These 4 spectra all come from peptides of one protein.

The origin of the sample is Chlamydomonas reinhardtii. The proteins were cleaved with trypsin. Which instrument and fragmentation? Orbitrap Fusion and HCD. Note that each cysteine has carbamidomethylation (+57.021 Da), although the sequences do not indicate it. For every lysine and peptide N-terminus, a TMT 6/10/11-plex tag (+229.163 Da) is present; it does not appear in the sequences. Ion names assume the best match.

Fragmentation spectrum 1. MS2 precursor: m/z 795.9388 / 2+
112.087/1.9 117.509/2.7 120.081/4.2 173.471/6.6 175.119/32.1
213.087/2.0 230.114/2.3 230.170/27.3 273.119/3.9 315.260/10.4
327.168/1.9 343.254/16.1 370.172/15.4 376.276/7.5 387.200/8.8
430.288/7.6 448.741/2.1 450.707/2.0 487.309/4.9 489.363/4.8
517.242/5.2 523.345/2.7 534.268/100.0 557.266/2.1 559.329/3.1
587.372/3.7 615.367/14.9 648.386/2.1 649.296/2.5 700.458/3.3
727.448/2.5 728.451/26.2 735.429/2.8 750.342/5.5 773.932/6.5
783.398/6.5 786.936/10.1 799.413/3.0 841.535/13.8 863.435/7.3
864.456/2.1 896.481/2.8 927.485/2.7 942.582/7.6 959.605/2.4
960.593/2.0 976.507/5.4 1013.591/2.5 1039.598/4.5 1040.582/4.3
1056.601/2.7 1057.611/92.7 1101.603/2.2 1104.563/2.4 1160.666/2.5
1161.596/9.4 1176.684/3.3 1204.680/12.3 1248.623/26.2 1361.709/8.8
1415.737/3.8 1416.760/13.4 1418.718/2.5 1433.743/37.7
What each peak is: {"175.12": "y1", "387.20": "y3", "534.27": "y4", "649.30": "y5", "750.34": "y6", "863.44": "y7", "976.51": "y8", "1104.56": "y9", "1161.60": "y10", "1248.62": "y11", "343.25": "b1", "430.29": "b2", "487.31": "b3", "615.37": "b4", "728.45": "b5", "841.54": "b6", "942.58": "b7", "1057.61": "b8", "1204.68": "b9", "1416.76": "b11", "273.12": "y2-NH3", "370.17": "y3-NH3", "517.24": "y4-NH3", "1039.60": "b8-H2O", "1040.58": "b8-NH3", "315.26": "a1", "587.37": "a4", "700.46": "a5", "1176.68": "a9", "786.94": "prec-H2O²⁺", "213.09": "internal PD", "112.09": "imm R-NH3", "120.08": "imm F", "230.17": "tag ion"}
Possible identities:
1. LSGQLLTDFPDR, 0.99

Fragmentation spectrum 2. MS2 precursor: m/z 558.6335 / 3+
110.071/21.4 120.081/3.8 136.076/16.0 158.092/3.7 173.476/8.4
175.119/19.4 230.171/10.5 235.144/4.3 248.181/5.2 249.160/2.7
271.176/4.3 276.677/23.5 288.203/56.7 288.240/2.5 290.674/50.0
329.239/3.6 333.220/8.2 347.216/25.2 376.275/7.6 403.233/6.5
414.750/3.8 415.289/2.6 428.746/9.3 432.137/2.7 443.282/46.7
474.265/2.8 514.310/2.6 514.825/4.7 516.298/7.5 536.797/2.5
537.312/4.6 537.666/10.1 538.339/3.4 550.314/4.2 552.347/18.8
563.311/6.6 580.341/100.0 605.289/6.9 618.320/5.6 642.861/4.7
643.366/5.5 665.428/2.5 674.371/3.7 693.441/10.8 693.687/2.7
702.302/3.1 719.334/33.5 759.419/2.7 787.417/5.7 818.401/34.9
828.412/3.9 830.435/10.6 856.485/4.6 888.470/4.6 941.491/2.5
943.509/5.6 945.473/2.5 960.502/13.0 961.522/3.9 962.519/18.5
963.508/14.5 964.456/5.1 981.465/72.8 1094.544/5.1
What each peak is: {"175.12": "y1", "288.20": "y2", "403.23": "y3", "605.29": "y5", "719.33": "y6", "818.40": "y7", "981.47": "y8", "1094.54": "y9", "329.24": "b1", "443.28": "b2", "580.34": "b3", "290.67": "b3²⁺", "347.22": "b4²⁺", "856.49": "b5", "428.75": "b5²⁺", "158.09": "y1-NH3", "271.18": "y2-NH3", "702.30": "y6-NH3", "563.31": "b3-NH3", "415.29": "a2", "552.35": "a3", "432.14": "internal NSDD", "110.07": "imm H", "136.08": "imm Y", "230.17": "tag ion"}
Possible identities:
1. VNHIYVNSDDIR, 0.99

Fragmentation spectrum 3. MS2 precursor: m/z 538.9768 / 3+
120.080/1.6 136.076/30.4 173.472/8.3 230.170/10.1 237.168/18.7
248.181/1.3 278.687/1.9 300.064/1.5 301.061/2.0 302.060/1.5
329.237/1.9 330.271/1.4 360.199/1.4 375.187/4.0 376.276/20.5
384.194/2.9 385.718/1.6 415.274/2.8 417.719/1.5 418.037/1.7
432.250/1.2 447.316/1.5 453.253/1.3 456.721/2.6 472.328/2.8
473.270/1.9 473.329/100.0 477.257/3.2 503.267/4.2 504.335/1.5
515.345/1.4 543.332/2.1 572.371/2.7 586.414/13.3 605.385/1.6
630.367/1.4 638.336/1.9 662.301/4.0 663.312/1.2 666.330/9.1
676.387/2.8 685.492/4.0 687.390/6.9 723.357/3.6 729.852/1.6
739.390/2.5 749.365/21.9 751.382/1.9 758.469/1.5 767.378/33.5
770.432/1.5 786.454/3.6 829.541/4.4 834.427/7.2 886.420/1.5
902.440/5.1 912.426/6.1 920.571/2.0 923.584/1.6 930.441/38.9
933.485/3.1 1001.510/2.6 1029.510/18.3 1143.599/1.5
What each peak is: {"376.28": "y1", "473.33": "y2", "237.17": "y2²⁺", "586.41": "y3", "503.27": "b3", "666.33": "b4", "767.38": "b5", "930.44": "b6", "1029.51": "b7", "749.37": "b5-H2O", "912.43": "b6-H2O", "638.34": "a4", "1001.51": "a7", "136.08": "imm Y", "230.17": "tag ion"}
Possible identities:
1. ESGYTYVLPK, 0.99

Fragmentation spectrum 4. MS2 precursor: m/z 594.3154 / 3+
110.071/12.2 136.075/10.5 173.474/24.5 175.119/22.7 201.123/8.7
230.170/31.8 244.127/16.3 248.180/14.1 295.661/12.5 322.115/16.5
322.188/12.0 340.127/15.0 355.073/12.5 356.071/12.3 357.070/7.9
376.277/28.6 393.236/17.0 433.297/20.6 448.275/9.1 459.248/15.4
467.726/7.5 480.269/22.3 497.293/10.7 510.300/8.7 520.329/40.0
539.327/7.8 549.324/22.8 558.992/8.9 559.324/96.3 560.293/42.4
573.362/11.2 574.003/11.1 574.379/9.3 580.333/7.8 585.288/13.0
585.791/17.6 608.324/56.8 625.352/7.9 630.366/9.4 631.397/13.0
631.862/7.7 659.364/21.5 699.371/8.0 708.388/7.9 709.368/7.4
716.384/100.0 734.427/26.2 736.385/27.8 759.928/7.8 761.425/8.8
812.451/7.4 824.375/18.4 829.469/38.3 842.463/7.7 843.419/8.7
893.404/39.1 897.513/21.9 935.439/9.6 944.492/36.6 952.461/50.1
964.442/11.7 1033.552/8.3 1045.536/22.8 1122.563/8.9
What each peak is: {"175.12": "y1", "322.19": "y2", "459.25": "y3", "560.29": "y4", "659.36": "y5", "716.38": "y6", "829.47": "y7", "944.49": "y8", "1045.54": "y9", "393.24": "b1", "480.27": "b2", "608.32": "b3", "736.39": "b4", "952.46": "b6", "1122.56": "b8", "812.45": "y7-NH3", "935.44": "b6-NH3", "580.33": "a3", "708.39": "a4", "201.12": "internal VT", "110.07": "imm H", "136.08": "imm Y", "230.17": "tag ion"}
Possible identities:
1. YSQQTDLGVTHFR, 0.90

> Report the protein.
MPN domain-containing protein (CHLRE_01g016050v5, A0A2K3E5Q8).